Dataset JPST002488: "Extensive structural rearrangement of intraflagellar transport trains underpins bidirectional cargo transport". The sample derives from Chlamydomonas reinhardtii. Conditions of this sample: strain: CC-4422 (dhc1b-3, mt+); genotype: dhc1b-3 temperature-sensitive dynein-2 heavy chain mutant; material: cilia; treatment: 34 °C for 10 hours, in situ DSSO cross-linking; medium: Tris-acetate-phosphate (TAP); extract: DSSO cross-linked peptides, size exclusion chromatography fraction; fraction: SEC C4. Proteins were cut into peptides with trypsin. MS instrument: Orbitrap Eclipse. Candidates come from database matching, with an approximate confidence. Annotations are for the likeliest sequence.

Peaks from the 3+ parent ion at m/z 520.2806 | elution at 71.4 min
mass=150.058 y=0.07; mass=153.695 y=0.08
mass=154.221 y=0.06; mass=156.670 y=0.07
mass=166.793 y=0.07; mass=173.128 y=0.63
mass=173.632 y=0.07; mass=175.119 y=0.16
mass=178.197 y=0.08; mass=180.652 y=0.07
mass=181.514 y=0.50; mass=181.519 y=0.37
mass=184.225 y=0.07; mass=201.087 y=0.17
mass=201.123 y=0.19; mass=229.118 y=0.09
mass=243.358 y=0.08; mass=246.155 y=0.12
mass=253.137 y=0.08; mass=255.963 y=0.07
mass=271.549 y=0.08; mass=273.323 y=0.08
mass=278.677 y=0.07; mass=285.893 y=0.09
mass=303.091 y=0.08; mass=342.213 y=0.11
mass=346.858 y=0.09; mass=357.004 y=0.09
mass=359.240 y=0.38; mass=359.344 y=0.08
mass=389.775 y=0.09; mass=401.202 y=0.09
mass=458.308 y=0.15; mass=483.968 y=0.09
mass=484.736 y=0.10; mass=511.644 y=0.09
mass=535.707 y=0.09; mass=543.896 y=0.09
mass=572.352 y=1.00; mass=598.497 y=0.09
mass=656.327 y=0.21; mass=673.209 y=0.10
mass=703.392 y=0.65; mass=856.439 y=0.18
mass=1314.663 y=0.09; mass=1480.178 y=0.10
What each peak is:
175.119	y1
246.155	y2
359.240	y3
458.308	y4
572.352	y5
703.392	y6
201.123	b2
401.202	b4
856.439	b8
342.213	y3-NH3
173.128	a2
201.087	int. AE
229.118	int. EV
Rank 1: TVAEVENLMNVIAR, almost certain
Mods: none
Molecular formula: C66H115N19O22S
Explained intensity: 53%
Bond coverage: 8 of 13
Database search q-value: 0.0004
Protein match: AAA+ ATPase domain-containing protein (CHLRE_16g685450v5, A0A2K3CUR8)
Residues: 2792-2805
Measured neutral mass: 1557.820 Da
Order not shown by the fragments: T1-V2, A3-E4, V5-L8